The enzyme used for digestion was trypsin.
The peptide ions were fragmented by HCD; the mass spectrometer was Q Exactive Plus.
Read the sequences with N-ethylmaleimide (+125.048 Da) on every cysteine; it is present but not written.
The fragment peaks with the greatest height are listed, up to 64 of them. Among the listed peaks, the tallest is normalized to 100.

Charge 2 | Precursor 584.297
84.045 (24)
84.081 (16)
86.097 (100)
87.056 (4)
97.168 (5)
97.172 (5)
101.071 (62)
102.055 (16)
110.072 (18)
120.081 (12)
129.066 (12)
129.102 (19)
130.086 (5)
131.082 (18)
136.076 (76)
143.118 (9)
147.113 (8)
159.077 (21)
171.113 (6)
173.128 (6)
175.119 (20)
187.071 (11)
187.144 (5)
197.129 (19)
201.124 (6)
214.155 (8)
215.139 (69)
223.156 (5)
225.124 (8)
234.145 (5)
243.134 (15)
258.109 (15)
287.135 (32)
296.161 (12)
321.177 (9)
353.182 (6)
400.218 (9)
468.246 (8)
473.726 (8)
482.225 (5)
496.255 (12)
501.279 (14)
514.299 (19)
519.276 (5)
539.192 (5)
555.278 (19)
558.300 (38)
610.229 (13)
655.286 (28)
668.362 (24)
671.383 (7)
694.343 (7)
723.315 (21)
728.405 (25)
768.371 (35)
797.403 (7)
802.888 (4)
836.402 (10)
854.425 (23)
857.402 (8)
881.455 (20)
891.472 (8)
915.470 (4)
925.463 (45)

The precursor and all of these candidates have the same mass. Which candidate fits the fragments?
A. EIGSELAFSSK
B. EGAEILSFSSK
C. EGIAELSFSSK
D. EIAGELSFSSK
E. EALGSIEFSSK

D, that is, EIAGELSFSSK.

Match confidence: 99%
Interpreted peaks: y1 at 147.113 | y2 at 234.145 | y3 at 321.177 | y4 at 468.246 | y5 at 555.278 | y6 at 668.362 | y7 at 797.403 | y8 at 854.425 | y9 at 925.463 | b2 at 243.134 | y1-H2O at 129.102 | y1-NH3 at 130.086 | b2-H2O at 225.124 | b3-H2O at 296.161 | b4-H2O at 353.182 | b5-H2O at 482.225 | a1 at 102.055 | a2 at 215.139 | internal AGE at 258.109 | immonium E-H2O at 84.045 | immonium K-NH3 at 84.081 | immonium L/I at 86.097 | immonium F at 120.081